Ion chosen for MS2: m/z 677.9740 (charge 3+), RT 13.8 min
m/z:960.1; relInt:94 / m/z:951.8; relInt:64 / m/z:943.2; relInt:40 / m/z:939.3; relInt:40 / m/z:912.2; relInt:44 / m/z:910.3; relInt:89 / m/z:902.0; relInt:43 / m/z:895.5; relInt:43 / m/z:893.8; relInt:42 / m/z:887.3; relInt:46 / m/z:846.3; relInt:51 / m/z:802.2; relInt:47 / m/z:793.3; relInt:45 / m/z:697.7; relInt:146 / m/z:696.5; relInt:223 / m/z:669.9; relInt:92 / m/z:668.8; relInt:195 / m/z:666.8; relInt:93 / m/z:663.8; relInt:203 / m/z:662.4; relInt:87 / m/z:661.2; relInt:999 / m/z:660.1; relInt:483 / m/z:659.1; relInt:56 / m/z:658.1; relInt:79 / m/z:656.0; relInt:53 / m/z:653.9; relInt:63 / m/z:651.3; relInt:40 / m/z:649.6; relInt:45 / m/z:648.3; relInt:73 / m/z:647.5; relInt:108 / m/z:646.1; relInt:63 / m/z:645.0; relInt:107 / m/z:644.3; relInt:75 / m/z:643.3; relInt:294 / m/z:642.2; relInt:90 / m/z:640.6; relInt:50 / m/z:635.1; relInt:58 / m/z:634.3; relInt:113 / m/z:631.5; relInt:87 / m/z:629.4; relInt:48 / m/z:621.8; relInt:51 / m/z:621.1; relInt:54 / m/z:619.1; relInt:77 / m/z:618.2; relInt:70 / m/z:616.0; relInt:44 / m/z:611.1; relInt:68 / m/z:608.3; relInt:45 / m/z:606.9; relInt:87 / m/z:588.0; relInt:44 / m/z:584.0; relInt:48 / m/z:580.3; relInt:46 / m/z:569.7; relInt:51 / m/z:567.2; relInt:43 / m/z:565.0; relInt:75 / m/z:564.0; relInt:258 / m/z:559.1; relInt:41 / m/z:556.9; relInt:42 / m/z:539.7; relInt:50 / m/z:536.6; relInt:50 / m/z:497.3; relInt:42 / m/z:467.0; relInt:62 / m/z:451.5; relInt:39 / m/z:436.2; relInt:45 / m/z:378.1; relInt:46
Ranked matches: unknown
Measured neutral mass: 2030.900 Da

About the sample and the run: Source species: Drosophila melanogaster. Sample conditions: strain: Schneider 2 (S2) cells; material: cultured cells; medium: Sf-900II serum-free medium. Protease for the digest: trypsin. Fragment m/z values are accurate only to about 0.5.